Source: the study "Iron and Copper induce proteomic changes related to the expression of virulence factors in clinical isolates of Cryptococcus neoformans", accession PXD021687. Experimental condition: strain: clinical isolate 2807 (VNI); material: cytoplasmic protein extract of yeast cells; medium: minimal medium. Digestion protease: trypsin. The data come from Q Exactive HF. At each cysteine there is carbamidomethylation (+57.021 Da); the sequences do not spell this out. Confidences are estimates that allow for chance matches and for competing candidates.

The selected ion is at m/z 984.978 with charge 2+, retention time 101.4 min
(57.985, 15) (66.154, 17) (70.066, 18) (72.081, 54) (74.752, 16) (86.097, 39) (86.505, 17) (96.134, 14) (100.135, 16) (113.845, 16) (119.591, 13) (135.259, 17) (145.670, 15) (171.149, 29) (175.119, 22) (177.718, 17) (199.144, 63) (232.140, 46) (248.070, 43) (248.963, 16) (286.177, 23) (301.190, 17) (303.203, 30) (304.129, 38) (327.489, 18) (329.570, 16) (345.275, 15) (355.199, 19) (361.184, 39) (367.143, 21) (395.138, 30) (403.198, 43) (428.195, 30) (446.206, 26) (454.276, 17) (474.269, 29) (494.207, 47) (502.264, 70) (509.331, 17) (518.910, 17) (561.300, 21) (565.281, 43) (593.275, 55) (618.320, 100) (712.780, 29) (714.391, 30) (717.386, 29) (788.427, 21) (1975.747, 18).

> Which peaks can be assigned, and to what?
175.119 [y1+ +R], 232.140 [y2+ +G], 361.184 [y3+ +E], 474.269 [y4+ +I], 561.300 [y5+ +S], 618.320 [y6+ +G], 717.386 [y7+ +V], 788.427 [y8+ +A], 199.144 [b2+ +VV], 286.177 [b3+ +S], 446.206 [b4+ +C], 593.275 [b5+ +F], 428.195 [b4-H2O+], 171.149 [a2+], 565.281 [a5+], 248.070 [int. SC], 395.138 [int. SCF], 403.198 [int. FPTG], 494.207 [int. VSCF], 70.066 [Imm-P], 72.081 [Imm-V], 86.097 [Imm-L/I]

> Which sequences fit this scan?
VVSCFPTGDAFAVGSIEGR
P(correct): 99%

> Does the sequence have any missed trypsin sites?
No missed sites.

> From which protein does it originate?
mRNA export factor (CNAG_06077, J9VY13), residues 195 to 213.